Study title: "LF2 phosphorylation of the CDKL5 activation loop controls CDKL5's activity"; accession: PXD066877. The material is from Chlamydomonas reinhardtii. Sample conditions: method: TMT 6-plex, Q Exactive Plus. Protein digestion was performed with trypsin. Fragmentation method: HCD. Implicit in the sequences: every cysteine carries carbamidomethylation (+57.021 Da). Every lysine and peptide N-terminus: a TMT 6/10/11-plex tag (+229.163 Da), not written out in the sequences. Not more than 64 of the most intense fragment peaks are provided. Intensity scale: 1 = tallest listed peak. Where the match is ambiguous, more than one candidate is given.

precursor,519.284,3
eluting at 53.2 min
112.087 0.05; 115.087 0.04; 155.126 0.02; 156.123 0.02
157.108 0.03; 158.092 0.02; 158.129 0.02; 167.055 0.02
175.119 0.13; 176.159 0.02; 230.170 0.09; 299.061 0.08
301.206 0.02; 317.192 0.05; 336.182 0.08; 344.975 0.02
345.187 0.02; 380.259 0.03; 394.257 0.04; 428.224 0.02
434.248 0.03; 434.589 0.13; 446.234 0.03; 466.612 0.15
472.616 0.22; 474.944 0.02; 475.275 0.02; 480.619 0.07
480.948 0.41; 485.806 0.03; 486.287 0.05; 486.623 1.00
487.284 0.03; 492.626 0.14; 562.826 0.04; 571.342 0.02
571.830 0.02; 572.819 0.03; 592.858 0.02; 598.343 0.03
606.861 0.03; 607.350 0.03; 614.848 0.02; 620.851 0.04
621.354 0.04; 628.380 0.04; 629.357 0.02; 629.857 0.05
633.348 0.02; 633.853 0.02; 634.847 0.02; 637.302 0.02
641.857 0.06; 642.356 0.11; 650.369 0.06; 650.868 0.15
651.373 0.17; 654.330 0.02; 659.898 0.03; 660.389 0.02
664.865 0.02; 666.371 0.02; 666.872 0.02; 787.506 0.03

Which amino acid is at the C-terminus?
R, arginine.

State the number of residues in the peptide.
The peptide is 9 residues long.

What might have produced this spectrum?
- AKES[+79.9663]REAAR (very strong, 99%)

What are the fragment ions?
175.12 [y1]; 317.19 [y3]; 446.23 [y4]; 301.21 [b1]; 787.51 [b3]; 394.26 [b3^2]; 157.11 [y1-H2O]; 158.09 [y1-NH3]; 428.22 [y4-H2O]; 336.18 [y6-H3PO4^2]; 571.34 [b6-H3PO4^2]; 606.86 [b7-H3PO4^2]; 486.62 [prec-H3PO4^3]; 112.09 [immonium R-NH3]; 230.17 [tag ion]

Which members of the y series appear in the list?
y1, y3 and y4.

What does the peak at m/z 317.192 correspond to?
The ion observed at m/z 317.192 is y3. It represents the last 3 residues (AAR), charge 1+.